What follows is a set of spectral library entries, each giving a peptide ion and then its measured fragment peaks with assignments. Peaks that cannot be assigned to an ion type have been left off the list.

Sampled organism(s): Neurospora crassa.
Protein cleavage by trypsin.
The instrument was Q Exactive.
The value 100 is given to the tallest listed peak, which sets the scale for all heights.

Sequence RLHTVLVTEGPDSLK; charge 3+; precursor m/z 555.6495
102.056	7	imm. E
110.072	100	imm. H
129.103	30	y1-H2O+
130.087	9	y1-NH3+
147.113	17	y1+
245.648	9	b4-H2O++
270.110	9	int. GPD
304.189	15	b5++
347.232	8	y3+
407.255	8	b3+
508.305	9	b4+
607.371	20	b5+
616.331	19	y6+
720.457	16	b6+
846.422	13	y8+
How sure: secure, 99%

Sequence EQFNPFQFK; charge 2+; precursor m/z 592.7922
101.072	21	imm. Q
102.056	15	a1+
120.081	100	imm. F
129.103	41	y1-H2O+
130.087	12	y1-NH3+
147.113	15	y1+
240.098	27	b2-H2O+
241.081	7	b2-NH3+
258.107	13	b2+
294.182	20	y2+
359.172	7	int. FNP
373.189	23	int. PFQ
404.230	8	y3-H2O+
405.218	11	y3-NH3+
422.242	6	y3+
520.258	6	int. PFQF
569.310	7	y4+
666.362	30	y5+
How sure: secure, 99%